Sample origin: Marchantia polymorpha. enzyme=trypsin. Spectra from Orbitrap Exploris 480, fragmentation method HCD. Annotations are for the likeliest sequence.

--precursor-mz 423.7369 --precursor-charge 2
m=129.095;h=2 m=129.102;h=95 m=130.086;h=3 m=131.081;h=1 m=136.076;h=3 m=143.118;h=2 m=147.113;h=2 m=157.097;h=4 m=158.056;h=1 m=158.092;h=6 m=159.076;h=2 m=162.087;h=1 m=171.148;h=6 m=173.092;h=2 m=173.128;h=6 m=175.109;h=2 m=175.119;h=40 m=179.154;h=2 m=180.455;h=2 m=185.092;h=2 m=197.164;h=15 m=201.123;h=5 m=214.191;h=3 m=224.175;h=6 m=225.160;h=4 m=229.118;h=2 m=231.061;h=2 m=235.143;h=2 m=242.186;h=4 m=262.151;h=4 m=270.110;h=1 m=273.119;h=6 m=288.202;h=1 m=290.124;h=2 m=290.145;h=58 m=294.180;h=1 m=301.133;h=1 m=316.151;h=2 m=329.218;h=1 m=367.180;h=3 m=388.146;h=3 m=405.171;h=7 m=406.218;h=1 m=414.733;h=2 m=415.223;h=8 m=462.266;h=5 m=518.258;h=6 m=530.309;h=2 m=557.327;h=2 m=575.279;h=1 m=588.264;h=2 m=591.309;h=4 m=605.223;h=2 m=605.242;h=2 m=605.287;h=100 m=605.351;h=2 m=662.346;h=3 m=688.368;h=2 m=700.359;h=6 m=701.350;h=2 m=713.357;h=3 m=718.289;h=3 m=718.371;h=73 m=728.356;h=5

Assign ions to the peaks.
* 605.287 = y5
* 718.371 = y6
* 290.145 = y2
* 175.119 = y1
* 415.223 = p-NH3²⁺
* 405.171 = y3
* 518.258 = y4
* 224.175 = b2-H2O
* 173.128 = internal-LS-CO
* 158.092 = y1-NH3
* 700.359 = y6-H2O
* 273.119 = y2-NH3
* 201.123 = internal-LS
* 225.160 = b2-NH3
* 242.186 = b2
* 214.191 = a2
* 388.146 = y3-NH3
* 588.264 = y5-NH3
* 701.350 = y6-NH3
* 557.327 = b5
* 231.061 = internal-DD
* 414.733 = p-H2O²⁺
* 229.118 = internal-ID
* 316.151 = internal-SID
* 329.218 = b3

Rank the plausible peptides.
KLSIDDR
Estimated confidence: 99%
Alternatives: n/a

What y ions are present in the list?
y1, y2, y3, y4, y5 and y6.

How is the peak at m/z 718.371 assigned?
The ion observed at m/z 718.371 is y6. It represents the last 6 residues (LSIDDR), charge 1+.

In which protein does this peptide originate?
Ubiquitin-specific protease family C19-related protein (MARPO_YA0007, A0A2R6VWY6), residues 458 to 464.